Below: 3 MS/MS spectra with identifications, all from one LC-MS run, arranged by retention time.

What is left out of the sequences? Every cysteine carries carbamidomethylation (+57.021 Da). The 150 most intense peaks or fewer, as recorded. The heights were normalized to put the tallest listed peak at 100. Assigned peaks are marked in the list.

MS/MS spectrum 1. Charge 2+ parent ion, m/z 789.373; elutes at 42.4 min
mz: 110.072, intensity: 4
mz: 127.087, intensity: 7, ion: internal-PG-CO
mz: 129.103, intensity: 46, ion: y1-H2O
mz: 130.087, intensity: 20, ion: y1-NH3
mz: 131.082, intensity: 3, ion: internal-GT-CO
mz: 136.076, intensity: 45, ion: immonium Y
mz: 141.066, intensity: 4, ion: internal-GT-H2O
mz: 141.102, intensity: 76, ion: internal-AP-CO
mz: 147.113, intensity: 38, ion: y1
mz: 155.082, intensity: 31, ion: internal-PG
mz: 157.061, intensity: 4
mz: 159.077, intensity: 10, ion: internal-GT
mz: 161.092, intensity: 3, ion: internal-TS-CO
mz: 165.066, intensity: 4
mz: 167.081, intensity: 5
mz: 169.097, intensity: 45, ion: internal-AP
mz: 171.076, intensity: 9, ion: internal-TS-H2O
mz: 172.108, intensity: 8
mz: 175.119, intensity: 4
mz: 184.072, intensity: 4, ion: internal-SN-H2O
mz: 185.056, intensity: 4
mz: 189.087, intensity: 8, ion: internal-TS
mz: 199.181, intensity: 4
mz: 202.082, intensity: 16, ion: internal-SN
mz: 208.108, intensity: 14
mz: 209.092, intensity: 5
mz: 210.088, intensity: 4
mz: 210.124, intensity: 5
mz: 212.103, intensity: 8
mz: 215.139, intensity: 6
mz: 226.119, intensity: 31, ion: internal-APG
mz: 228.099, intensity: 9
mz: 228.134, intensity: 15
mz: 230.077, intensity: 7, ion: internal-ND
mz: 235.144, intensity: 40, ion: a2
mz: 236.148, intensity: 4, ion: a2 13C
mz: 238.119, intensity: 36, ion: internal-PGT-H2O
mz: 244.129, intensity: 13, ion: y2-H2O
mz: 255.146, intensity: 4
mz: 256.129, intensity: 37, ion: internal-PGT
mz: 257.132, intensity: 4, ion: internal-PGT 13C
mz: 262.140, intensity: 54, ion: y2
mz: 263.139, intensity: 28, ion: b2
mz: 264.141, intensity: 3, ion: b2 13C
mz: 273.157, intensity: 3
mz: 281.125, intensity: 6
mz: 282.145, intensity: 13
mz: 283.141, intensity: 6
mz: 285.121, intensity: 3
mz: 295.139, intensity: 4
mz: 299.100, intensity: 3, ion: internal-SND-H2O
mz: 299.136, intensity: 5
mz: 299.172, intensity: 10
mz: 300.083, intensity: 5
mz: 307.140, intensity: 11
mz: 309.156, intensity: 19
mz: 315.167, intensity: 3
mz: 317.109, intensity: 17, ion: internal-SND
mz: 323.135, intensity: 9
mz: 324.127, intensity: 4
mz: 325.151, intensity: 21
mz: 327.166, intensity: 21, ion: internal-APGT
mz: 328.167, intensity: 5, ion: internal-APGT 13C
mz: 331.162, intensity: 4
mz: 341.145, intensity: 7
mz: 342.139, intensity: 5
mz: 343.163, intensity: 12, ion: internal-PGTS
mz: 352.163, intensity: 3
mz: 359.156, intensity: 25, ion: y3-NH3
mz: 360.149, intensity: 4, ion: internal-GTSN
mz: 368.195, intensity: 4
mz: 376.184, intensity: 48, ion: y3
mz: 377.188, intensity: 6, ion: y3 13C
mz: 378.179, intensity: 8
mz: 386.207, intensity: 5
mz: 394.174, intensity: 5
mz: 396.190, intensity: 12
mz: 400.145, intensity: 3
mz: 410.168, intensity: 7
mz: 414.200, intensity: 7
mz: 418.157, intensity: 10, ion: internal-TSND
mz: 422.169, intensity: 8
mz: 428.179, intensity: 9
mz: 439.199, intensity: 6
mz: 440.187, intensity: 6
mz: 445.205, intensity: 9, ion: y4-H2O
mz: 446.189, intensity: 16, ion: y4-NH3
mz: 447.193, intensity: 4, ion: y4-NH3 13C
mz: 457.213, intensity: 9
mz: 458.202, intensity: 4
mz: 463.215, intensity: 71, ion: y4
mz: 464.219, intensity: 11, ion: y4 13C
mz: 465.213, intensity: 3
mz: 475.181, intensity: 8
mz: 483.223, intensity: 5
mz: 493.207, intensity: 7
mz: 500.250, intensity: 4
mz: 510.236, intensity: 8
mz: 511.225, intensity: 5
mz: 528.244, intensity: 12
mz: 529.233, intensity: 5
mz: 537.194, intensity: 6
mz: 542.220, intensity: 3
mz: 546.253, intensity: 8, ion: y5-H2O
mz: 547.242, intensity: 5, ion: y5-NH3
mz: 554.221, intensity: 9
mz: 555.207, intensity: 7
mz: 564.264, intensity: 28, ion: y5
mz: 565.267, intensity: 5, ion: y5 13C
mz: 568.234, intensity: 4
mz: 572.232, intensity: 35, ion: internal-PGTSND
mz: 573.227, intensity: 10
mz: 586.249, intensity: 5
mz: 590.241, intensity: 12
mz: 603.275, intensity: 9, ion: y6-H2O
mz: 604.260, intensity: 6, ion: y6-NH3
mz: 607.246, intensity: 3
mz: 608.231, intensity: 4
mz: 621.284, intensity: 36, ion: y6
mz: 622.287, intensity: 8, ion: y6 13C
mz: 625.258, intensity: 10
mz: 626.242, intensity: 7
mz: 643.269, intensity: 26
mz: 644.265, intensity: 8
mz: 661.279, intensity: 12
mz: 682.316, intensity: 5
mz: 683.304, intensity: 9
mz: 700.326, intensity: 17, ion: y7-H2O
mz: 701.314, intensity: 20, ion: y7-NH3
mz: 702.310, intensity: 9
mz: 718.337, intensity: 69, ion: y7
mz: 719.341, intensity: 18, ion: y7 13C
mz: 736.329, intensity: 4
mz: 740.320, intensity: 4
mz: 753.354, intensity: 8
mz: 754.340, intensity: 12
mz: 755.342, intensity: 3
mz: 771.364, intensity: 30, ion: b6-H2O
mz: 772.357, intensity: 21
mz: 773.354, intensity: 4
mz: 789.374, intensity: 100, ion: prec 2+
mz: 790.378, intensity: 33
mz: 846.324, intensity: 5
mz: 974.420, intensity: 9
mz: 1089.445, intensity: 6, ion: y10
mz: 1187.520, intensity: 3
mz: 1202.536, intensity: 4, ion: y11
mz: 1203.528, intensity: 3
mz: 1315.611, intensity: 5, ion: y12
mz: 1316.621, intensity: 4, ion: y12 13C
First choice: YVLLDYAPGTSNDK with a sodium ion in place of a proton (+21.982 Da); the site is not settled
Certainty: 90%

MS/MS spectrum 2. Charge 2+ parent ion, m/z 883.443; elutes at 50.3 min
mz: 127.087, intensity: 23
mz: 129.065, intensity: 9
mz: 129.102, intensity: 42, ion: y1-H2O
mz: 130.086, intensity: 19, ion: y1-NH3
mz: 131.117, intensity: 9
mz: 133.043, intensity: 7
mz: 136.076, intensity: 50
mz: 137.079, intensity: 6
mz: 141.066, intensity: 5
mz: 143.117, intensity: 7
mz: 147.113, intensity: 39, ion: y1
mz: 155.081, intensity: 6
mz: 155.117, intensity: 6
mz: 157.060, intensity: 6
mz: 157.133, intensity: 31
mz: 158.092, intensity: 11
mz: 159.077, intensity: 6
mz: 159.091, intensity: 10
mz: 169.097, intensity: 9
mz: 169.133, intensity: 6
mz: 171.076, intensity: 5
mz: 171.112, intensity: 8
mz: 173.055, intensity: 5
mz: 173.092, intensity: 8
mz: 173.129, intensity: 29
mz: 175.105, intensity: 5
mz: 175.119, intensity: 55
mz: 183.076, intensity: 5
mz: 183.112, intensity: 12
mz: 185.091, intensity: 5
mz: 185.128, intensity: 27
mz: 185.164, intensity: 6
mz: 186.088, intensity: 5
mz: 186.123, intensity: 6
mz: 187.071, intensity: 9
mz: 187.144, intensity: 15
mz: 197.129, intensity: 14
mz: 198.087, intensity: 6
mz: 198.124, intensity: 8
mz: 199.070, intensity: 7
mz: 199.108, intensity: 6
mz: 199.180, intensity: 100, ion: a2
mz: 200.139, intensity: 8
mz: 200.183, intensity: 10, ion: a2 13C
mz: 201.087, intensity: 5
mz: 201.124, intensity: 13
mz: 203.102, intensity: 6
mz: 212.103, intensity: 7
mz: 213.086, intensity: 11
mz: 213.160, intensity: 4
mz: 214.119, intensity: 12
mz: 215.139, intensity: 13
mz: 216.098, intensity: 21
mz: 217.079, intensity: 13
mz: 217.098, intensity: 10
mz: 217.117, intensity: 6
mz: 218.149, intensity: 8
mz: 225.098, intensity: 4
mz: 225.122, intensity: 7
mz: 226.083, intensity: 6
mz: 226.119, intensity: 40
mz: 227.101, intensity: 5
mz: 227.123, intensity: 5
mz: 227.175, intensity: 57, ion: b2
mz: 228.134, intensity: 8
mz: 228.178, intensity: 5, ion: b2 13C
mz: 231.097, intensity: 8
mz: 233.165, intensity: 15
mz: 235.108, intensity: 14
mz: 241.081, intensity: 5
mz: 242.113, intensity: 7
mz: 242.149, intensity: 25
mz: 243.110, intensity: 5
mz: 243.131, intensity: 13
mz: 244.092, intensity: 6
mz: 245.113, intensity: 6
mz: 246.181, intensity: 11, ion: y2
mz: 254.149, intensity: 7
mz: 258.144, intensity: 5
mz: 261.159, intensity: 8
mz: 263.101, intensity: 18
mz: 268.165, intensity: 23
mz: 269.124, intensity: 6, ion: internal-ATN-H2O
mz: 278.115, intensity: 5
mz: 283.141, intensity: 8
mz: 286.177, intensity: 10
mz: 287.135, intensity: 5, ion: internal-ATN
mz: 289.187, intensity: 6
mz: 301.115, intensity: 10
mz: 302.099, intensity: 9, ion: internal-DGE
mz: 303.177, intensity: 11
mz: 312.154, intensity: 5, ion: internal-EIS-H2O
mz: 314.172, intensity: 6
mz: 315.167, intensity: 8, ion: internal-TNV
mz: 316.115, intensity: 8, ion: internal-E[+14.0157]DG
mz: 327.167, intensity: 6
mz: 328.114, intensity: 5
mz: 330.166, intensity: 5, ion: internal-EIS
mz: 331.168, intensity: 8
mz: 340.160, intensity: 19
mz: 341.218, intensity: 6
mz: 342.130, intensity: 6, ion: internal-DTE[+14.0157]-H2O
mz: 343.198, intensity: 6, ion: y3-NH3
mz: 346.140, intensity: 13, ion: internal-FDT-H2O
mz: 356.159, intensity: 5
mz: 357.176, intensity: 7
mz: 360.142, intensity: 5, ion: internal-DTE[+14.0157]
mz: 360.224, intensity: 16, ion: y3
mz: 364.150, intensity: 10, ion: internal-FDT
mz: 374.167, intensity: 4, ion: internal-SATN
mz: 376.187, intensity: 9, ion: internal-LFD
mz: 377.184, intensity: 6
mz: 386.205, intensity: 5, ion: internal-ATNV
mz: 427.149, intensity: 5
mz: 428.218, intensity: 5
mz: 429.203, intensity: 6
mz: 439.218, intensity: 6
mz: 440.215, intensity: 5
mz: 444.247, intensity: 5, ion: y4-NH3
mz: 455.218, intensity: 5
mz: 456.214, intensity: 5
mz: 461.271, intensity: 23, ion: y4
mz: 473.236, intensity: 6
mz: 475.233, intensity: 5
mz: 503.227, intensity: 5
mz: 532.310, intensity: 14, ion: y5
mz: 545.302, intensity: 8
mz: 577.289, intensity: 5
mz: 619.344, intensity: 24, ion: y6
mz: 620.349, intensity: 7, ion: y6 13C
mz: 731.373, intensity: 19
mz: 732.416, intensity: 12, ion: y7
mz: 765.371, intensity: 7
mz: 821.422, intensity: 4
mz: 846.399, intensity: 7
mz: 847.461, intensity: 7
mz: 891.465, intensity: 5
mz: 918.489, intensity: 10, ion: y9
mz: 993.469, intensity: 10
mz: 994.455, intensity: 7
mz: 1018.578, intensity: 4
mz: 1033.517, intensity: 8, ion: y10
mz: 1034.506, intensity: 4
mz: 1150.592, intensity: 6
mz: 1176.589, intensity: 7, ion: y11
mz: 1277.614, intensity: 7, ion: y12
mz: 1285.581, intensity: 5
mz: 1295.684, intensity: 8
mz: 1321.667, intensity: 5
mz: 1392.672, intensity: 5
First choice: ILFDTE[+14.0157]DGEISATNVK
Certainty: 85%
Molecular formula: C77H124N18O29 | Calculated monoisotopic mass: 1764.8782 Da | Bond coverage: 12 of 15 | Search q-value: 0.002

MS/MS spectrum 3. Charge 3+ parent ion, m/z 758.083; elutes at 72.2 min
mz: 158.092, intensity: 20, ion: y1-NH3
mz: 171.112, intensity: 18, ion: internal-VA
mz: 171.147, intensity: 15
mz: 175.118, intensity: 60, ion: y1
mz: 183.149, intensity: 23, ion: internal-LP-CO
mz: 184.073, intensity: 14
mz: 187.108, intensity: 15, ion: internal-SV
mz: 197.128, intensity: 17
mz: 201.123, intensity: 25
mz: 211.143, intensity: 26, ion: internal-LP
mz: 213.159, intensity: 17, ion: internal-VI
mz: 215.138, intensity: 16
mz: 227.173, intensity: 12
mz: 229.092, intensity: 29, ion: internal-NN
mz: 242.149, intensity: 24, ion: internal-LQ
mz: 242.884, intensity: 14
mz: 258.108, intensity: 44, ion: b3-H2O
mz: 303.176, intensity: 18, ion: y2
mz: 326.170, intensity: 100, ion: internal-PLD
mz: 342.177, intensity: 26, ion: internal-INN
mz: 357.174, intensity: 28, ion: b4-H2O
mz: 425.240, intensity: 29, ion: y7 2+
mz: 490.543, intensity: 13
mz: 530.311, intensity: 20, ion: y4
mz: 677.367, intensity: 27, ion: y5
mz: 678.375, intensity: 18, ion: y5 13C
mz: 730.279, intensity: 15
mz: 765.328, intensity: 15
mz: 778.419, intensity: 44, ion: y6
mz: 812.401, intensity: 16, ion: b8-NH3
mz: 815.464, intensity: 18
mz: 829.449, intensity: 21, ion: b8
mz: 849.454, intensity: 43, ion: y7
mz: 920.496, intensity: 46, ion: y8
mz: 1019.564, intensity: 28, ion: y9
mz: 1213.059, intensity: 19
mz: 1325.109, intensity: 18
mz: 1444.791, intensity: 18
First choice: TSSVINNLPLDVVAATFNLQR
Certainty: 90%
Molecular formula: C100H166N28O32 | Calculated monoisotopic mass: 2271.2223 Da | Bond coverage: 9 of 20 | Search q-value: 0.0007

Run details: Digested with trypsin. The method of fragmentation was HCD.